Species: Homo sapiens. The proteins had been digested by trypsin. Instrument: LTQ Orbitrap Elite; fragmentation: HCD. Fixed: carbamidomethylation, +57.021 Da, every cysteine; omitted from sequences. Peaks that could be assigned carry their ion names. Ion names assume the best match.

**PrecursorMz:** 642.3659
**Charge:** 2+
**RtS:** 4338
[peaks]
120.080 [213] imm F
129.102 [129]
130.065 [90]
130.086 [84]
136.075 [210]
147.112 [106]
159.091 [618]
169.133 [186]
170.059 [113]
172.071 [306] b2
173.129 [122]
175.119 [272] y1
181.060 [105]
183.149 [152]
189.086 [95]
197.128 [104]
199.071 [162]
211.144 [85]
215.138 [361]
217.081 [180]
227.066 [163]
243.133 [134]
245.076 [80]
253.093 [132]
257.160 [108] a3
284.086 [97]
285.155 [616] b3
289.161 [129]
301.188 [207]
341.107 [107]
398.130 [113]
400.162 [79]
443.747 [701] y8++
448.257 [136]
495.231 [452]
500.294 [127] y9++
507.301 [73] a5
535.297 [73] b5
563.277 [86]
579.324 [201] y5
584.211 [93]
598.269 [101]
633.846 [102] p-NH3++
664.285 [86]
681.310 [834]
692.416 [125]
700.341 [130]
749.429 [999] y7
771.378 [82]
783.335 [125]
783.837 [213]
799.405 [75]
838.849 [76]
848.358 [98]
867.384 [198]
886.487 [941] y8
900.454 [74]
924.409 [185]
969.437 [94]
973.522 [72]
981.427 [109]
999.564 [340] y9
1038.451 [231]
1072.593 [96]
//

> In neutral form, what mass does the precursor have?
1282.717 Da. Working: subtract the proton mass 1.00728 from the m/z, then multiply by 2.

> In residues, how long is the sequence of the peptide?
It has 12 residues.

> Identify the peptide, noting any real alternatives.
NGLIHGIASFVR
Confidence: 99%

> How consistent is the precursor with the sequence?
A theoretical m/z of 642.3646 puts the error at +2.1 ppm.

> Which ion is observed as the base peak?
The ion observed at m/z 749.429 is y7. It represents the last 7 residues (GIASFVR), charge 1+.